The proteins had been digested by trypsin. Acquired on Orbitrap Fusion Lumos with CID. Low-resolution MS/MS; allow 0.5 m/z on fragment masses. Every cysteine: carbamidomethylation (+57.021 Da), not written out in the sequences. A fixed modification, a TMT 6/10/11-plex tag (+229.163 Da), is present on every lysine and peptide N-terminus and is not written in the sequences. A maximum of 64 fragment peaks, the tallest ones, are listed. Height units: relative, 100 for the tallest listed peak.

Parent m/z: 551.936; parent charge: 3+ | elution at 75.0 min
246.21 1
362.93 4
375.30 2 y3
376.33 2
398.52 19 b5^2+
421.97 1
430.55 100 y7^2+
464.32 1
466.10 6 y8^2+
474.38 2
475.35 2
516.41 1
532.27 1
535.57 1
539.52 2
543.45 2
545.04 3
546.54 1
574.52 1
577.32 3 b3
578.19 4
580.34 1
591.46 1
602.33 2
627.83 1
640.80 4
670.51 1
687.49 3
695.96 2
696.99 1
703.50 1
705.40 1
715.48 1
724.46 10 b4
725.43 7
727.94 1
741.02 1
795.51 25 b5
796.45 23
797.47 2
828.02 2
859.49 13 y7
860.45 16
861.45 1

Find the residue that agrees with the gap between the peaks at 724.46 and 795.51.
Observed difference: 71.05. Matching residue: alanine (A). Residue mass: 71.04.

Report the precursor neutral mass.
1652.786 Da [(m/z − 1.00728) × 3].

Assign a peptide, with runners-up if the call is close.
SMEFAPCQVEAR (99%)

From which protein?
Nuclear pore membrane glycoprotein 210 (NUP210, Q8TEM1), residues 537 to 548.

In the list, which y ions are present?
y3, y7 and y8.

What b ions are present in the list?
b3, b4 and b5.